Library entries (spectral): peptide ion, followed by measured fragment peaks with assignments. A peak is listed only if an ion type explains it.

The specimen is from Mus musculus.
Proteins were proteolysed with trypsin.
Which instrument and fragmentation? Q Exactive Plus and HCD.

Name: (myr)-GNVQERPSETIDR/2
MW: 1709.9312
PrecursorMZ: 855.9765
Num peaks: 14
158.091 20 y1-NH3
175.118 100 y1
258.107 10 QE internal
268.225 12 b1
382.268 24 b2
481.337 9 b3
487.255 39 y8++
504.276 17 y4
817.401 36 y7
846.962 23 precursor-H2O++
894.542 14 b6
1085.523 13 y9-NH3
1207.672 20 b9
1536.819 67 b12
Chance of being right: 0.85

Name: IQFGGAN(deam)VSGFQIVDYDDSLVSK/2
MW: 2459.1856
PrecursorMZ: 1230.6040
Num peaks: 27
185.164 19 IV-CO internal
213.159 35 IV internal
225.123 20 b2-NH3
234.145 45 y2
242.149 87 b2
301.115 20 GGAN(deam) internal
333.155 17 QFG internal
333.213 24 y3
389.220 24 b3
533.334 52 y5
627.312 28 y11++
648.359 44 y6
763.383 40 y7
788.391 18 b8
926.442 77 y8
1041.475 89 y9
1140.542 92 y10
1207.573 16 b12
1253.619 52 y11
1364.663 27 y12-NH3
1381.686 25 y12
1528.733 31 y13
1585.769 72 y14
1672.801 100 y15
1771.895 29 y16
1886.893 29 y17
2071.985 17 y20
Chance of being right: 0.98